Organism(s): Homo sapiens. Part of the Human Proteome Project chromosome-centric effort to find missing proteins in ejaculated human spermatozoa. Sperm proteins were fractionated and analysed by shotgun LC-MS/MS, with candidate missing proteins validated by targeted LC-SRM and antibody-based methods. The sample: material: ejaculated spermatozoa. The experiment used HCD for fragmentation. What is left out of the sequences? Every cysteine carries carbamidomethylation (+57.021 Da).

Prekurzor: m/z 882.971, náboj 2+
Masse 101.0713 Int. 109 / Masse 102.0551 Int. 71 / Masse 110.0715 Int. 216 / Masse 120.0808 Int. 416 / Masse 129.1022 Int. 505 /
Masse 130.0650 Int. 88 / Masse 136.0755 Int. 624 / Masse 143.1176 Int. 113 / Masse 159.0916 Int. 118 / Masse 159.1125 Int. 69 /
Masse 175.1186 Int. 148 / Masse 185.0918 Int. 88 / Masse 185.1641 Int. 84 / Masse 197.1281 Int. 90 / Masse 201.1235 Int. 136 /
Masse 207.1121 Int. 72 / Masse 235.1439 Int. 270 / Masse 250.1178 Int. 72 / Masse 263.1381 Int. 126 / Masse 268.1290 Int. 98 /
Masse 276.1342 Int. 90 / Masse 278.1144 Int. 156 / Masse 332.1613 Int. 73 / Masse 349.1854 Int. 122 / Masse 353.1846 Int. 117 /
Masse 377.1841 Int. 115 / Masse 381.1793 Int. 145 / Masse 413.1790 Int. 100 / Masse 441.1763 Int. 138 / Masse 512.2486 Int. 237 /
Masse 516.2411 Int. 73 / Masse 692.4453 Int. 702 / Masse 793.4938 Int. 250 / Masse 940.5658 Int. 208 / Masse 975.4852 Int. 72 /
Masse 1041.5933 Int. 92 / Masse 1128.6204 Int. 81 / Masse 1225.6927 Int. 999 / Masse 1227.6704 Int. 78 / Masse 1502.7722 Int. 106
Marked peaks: y1 +R 175.1186, y6 692.4453, y7 +T 793.4938, y8 +F 940.5658, y9 +T 1041.5933, y10 +S 1128.6204, y11 +P 1225.6927, y14 +GGY 1502.7722, b2 +YV 263.1381, b4 +GG 377.1841, a2 235.1439, a4 349.1854, int(PS) 185.0918, int(GGY) 278.1144, immonium F 120.0808, immonium Y 136.0755
Top hit: YVGGYPSTFTPPPLLR
Certainty: 99%
Next best: none close
Mods: none
Explained intensity: 60%
Protein match: Laminin subunit alpha-5 (LAMA5, O15230)
Protein positions: 2877-2892
Taxon: Homo sapiens
Precursor neutral mass: 1763.927 Da
Order not fixed by the main ion series: Y1-V2, P11-L15